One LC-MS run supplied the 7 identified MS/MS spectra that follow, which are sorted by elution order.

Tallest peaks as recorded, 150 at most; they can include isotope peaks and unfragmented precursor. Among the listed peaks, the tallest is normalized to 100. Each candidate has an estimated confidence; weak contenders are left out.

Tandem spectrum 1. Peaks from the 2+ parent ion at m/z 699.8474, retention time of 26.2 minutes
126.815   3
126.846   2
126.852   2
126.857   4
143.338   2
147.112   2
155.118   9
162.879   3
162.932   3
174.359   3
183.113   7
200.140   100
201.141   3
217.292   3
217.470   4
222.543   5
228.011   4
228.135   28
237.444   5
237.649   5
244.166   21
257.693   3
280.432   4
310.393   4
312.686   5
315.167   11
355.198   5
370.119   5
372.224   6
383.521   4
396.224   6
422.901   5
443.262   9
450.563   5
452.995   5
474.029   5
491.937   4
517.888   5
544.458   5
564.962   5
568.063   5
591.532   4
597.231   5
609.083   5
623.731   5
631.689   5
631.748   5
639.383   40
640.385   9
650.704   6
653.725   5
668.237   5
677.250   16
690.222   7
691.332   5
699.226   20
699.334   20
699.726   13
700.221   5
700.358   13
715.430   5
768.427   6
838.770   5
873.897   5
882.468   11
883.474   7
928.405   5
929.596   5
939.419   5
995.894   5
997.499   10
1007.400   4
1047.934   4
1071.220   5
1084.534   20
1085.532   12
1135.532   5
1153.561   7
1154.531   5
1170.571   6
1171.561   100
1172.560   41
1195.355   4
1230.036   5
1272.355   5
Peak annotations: 147.11 = y1 +K | 244.17 = y2 +P | 372.22 = y3 +Q | 443.26 = y4 +A | 639.38 = y6 +PV | 768.43 = y7 +E | 882.47 = y8 +N | 997.50 = y9 +N(deam) | 1084.53 = y10 +S | 1171.56 = y11 +S | 228.14 = b2 +NI | 315.17 = b3 +S | 355.20 = y3-NH3 | 1154.53 = y11-NH3 | 200.14 = a2 | 691.33 = parent-NH3(2+) | 396.22 = int(PVAQ) | 201.14 = a2+i | 640.39 = y6+i | 883.47 = y8+i | 1085.53 = y10+i | 1172.56 = y11+i
Plausible peptides:
#1 NISSN(deam)NEPVAQPK (confidence 95%)

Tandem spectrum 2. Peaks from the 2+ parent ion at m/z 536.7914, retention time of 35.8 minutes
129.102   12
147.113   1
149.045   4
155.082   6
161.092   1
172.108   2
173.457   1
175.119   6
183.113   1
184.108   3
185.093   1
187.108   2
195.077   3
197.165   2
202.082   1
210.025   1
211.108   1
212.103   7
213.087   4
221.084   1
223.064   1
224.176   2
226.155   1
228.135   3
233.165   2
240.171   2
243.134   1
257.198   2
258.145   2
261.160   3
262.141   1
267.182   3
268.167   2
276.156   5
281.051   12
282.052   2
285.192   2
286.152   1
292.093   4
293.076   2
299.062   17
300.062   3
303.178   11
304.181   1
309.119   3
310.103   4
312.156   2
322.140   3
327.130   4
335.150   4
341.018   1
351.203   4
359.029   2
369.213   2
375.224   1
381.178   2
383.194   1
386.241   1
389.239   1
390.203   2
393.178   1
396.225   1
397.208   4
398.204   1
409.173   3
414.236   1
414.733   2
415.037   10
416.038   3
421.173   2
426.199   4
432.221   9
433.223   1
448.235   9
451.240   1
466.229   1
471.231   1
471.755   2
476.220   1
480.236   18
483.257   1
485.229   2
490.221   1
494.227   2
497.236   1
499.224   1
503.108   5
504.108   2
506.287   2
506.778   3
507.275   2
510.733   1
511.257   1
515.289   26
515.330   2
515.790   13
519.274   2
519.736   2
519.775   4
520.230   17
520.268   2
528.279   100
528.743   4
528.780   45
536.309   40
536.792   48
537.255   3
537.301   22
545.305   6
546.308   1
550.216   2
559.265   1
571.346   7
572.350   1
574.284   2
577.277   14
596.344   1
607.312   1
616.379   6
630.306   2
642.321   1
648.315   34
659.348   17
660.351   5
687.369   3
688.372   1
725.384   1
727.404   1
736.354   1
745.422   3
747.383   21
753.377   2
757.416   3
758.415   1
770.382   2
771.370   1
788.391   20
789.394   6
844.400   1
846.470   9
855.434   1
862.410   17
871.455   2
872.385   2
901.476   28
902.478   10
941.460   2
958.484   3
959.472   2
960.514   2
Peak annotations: 175.12 = y1 +R | 303.18 = y2 +Q | 432.22 = y3 +E | 545.31 = y4 +L | 659.35 = y5 +N | 788.39 = y6 +E | 901.48 = y7 +L | 451.24 = y7(2+) | 172.11 = b1 +(carb)-K | 285.19 = b2 +L | 414.24 = b3 +E | 528.28 = b4 +N | 286.15 = y2-NH3 | 642.32 = y5-NH3 | 770.38 = y6-H2O | 771.37 = y6-NH3 | 267.18 = b2-H2O | 268.17 = b2-NH3 | 396.23 = b3-H2O | 397.21 = b3-NH3 | 511.26 = b4-NH3 | 753.38 = b6-NH3 | 257.20 = a2 | 386.24 = a3 | 536.79 = parent(2+) | 304.18 = y2+i | 433.22 = y3+i | 546.31 = y4+i | 660.35 = y5+i | 789.39 = y6+i | 902.48 = y7+i
Plausible peptides:
#1 (carb)-KLENLEQR (confidence 90%)

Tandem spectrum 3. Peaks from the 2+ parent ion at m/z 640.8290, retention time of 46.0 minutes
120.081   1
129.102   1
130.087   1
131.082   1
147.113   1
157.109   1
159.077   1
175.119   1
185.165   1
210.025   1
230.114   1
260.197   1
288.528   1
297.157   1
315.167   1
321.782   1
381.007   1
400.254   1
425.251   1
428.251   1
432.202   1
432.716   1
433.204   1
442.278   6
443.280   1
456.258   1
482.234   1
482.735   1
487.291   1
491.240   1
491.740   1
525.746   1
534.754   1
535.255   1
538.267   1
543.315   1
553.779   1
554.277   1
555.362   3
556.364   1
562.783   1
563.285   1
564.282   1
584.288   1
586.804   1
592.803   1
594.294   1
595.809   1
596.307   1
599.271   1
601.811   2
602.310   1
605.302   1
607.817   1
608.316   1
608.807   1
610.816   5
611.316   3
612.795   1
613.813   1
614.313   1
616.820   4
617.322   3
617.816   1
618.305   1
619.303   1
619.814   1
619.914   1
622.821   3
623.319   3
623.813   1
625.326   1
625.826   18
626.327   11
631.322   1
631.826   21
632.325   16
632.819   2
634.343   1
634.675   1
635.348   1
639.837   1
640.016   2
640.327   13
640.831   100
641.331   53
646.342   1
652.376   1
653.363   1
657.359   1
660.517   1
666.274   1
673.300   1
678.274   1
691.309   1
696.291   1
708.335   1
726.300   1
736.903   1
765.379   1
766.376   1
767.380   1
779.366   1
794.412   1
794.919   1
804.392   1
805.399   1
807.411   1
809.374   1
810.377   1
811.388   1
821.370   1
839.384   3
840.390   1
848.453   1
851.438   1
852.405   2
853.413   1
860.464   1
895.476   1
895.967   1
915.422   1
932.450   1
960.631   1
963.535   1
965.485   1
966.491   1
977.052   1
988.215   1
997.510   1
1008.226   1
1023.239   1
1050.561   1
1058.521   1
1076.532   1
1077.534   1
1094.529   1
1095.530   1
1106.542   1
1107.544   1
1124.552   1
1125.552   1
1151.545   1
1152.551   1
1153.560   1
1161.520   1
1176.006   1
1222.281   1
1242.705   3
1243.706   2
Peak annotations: 175.12 = y1 +R | 432.20 = y3 +PC(cam) | 618.31 = y5 +SV | 765.38 = y6 +F | 852.41 = y7 +S | 965.49 = y8 +I | 1094.53 = y9 +E | 1151.55 = y10 +G | 315.17 = b3 +KGE | 428.25 = b4 +I | 848.45 = b8 | 157.11 = y1-H2O | 297.16 = b3-H2O | 400.25 = a4 | 631.32 = parent-H2O(2+) | 640.33 = parent(2+) | 120.08 = imm. F | 433.20 = y3+i | 619.30 = y5+i | 631.83 = parent-H2O(2+)+i | 632.33 = parent-H2O(2+)+2i | 640.83 = parent(2+)+i | 641.33 = parent(2+)+2i | 766.38 = y6+i | 767.38 = y6+2i | 853.41 = y7+i | 966.49 = y8+i | 1095.53 = y9+i | 1152.55 = y10+i | 1153.56 = y10+2i
Plausible peptides:
#1 KGEISFSVPC(cam)R as its M+1 isotope (confidence 98%)

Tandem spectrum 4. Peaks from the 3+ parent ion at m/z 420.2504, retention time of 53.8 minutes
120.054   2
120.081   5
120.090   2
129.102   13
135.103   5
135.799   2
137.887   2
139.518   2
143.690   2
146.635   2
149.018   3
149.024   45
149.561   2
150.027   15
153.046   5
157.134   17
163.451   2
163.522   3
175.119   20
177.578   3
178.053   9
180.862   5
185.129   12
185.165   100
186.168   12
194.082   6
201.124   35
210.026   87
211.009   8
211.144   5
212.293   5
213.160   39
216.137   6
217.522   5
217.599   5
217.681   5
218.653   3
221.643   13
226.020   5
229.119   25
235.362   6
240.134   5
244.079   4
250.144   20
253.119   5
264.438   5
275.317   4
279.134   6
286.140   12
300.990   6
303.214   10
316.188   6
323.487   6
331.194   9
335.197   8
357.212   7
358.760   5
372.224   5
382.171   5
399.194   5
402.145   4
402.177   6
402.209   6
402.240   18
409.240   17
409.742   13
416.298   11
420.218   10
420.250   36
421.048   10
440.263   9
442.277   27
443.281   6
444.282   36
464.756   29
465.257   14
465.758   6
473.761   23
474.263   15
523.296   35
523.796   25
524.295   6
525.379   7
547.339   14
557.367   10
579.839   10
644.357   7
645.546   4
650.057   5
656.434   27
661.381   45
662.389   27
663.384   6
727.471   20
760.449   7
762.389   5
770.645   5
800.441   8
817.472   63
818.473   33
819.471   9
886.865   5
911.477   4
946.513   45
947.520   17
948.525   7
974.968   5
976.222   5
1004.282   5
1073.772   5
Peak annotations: 175.12 = y1 +R | 303.21 = y2 +K | 416.30 = y3 +I | 547.34 = y4 +M | 661.38 = y5 +N | 331.19 = y5(2+) | 760.45 = y6 +V | 817.47 = y7 +G | 409.24 = y7(2+) | 946.51 = y8 +E | 473.76 = y8(2+) | 523.30 = y9(2+) +V | 579.84 = y10(2+) +L | 213.16 = b2 +VL | 644.36 = y5-NH3 | 800.44 = y7-NH3 | 464.76 = y8-H2O(2+) | 185.17 = a2 | 201.12 = int(VE-CO) | 229.12 = int(VE) | 286.14 = int(VEG) | 186.17 = a2+i | 409.74 = y7(2+)+i | 465.26 = y8-H2O(2+)+i | 465.76 = y8-H2O(2+)+2i | 474.26 = y8(2+)+i | 523.80 = y9(2+)+i | 524.30 = y9(2+)+2i | 662.39 = y5+i | 818.47 = y7+i | 819.47 = y7+2i | 947.52 = y8+i | 948.53 = y8+2i
Plausible peptides:
#1 VLVEGVNMIKR as its M+1 isotope (confidence 99%)

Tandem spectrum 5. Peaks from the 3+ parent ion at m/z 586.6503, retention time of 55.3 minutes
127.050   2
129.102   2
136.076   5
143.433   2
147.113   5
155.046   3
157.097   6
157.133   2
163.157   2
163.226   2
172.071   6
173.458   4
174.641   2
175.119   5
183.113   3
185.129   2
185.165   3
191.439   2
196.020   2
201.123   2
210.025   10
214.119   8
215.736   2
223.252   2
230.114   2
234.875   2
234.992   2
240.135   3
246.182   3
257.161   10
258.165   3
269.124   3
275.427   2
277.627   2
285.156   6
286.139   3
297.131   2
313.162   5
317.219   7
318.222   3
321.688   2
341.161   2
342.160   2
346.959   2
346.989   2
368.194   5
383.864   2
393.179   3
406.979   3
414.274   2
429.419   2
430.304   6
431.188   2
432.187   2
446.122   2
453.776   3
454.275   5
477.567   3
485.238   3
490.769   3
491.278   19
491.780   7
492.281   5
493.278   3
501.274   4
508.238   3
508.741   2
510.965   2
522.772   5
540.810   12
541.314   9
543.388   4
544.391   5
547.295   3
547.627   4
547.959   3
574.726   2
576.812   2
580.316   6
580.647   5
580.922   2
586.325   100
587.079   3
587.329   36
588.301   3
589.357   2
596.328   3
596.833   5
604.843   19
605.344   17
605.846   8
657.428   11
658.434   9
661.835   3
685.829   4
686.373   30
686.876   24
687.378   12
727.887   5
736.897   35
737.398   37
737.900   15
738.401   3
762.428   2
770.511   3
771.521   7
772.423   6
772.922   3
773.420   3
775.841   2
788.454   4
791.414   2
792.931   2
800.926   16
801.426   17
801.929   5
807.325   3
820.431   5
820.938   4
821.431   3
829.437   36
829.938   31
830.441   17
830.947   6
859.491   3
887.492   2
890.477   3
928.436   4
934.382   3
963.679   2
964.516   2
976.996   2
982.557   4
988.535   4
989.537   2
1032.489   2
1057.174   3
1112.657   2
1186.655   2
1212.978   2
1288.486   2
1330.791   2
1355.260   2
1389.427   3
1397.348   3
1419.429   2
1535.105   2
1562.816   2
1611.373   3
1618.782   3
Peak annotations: 175.12 = y1 +R | 321.69 = y5(2+) | 491.28 = y8(2+) +PIE | 540.81 = y9(2+) +V | 604.84 = y10(2+) +Q | 686.37 = y11(2+) +Y | 736.90 = y12(2+) +T | 800.93 = y14(2+) +GA | 829.44 = y15(2+) +G | 157.10 = b2 +VG | 214.12 = b3 +G | 285.16 = b4 +A | 964.52 = y8-NH3 | 596.33 = y10-NH3(2+) | 727.89 = y12-H2O(2+) | 820.43 = y15-H2O(2+) | 368.19 = b5-H2O | 129.10 = a2 | 257.16 = a4 | 580.32 = parent-H2O(3+) | 230.11 = int(GAT) | 393.18 = int(TYQ) | 136.08 = imm. Y | 258.17 = a4+i | 491.78 = y8(2+)+i | 492.28 = y8(2+)+2i | 541.31 = y9(2+)+i | 580.65 = parent-H2O(3+)+i | 596.83 = y10-NH3(2+)+i | 605.34 = y10(2+)+i | 605.85 = y10(2+)+2i | 686.88 = y11(2+)+i | 687.38 = y11(2+)+2i | 737.40 = y12(2+)+i | 737.90 = y12(2+)+2i | 738.40 = y12(2+)+3i | 801.43 = y14(2+)+i | 801.93 = y14(2+)+2i | 820.94 = y15-H2O(2+)+i | 829.94 = y15(2+)+i | 830.44 = y15(2+)+2i | 830.95 = y15(2+)+3i
Plausible peptides:
#1 VGGATYQVPIEVRPDR as its M+1 isotope (confidence 99%)

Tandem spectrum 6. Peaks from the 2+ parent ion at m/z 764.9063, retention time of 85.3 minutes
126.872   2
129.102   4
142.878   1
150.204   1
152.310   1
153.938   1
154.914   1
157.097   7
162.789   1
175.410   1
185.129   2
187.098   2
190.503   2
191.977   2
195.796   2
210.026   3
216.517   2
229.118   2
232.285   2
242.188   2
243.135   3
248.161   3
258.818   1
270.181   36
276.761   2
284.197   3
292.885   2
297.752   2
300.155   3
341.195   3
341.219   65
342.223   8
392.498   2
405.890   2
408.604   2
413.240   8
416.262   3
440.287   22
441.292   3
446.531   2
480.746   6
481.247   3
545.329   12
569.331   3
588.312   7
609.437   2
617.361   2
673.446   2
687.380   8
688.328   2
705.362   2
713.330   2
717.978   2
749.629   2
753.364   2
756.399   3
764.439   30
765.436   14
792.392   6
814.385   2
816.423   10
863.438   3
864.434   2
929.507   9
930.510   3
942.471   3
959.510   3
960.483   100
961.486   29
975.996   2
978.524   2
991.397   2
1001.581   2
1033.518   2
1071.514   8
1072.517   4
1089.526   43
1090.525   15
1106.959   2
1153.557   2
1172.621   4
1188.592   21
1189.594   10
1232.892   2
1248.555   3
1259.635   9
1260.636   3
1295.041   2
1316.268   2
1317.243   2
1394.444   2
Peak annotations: 248.16 = y2 +TK | 545.33 = y5 +PSL | 705.36 = y6 +C(cam) | 792.39 = y7 +S | 863.44 = y8 +A | 960.48 = y9 +P | 480.75 = y9(2+) | 1089.53 = y10 +E | 1188.59 = y11 +V | 1259.64 = y12 +A | 157.10 = b1 +(carb)-I | 270.18 = b2 +L | 341.22 = b3 +A | 440.29 = b4 +V | 569.33 = b5 +E | 688.33 = y6-NH3 | 942.47 = y9-H2O | 1071.51 = y10-H2O | 129.10 = a1 | 242.19 = a2 | 756.40 = parent-NH3(2+) | 185.13 = int(LA) | 229.12 = int(VE) | 284.20 = int(LAV) | 300.16 = int(AVE) | 413.24 = int(LAVE) | 342.22 = b3+i | 441.29 = b4+i | 481.25 = y9(2+)+i | 864.43 = y8+i | 961.49 = y9+i | 1072.52 = y10-H2O+i | 1090.53 = y10+i | 1189.59 = y11+i | 1260.64 = y12+i
Plausible peptides:
#1 (carb)-ILAVEPASC(cam)PSLTK (confidence 90%)

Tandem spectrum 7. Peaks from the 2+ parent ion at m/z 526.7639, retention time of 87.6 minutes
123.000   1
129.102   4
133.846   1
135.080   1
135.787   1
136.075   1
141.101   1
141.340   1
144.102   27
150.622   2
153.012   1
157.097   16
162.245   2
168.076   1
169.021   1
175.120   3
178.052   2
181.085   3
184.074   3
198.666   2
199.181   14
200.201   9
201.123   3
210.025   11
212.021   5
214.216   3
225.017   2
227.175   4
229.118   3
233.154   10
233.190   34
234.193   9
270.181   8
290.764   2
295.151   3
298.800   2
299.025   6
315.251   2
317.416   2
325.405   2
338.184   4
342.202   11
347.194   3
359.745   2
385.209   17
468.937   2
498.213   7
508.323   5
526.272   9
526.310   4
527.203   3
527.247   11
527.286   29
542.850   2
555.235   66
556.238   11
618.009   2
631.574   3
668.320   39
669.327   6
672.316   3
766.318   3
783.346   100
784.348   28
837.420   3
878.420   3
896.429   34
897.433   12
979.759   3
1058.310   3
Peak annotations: 175.12 = y1 +R | 338.18 = y2 +Y | 498.21 = y3 +C(cam) | 555.24 = y4 +G | 668.32 = y5 +I | 783.35 = y6 +D | 896.43 = y7 +I | 157.10 = b1 +(carb)-L | 270.18 = b2 +I | 385.21 = b3 +D | 766.32 = y6-NH3 | 129.10 = a1 | 201.12 = int(ID-CO) | 229.12 = int(ID) | 342.20 = int(IDI) | 136.08 = imm. Y | 556.24 = y4+i | 669.33 = y5+i | 784.35 = y6+i | 897.43 = y7+i
Plausible peptides:
#1 (carb)-LIDIGC(cam)YR (confidence 90%)

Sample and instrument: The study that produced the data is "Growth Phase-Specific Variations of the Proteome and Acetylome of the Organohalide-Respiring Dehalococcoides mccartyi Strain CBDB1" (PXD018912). Sample from Dehalococcoides mccartyi CBDB1. The study examines how the proteome and the lysine acetylome of the organohalide-respiring bacterium Dehalococcoides mccartyi strain CBDB1 change across growth phases when it grows on 1,2,3-trichlorobenzene. Triplicate cultures were harvested in exponential and stationary phase. A second experiment also covered the inoculum and a control culture without electron acceptor, alongside transcript quantification of reductive dehalogenase genes. Urea lysis with freeze/thaw and sonication, DTT/IAA, trypsin digestion, C18 desalting; acetyl-lysine peptides enriched with PTMScan antibody beads; nanoLC C18 100 min gradient, Orbitrap Fusion or Q Exactive HF, HCD data-dependent acquisition. Conditions of this sample: strain: CBDB1; material: cells; medium: carbonate-buffered synthetic medium with acetate, hydrogen and 1,2,3-trichlorobenzene. For digestion, trypsin was used.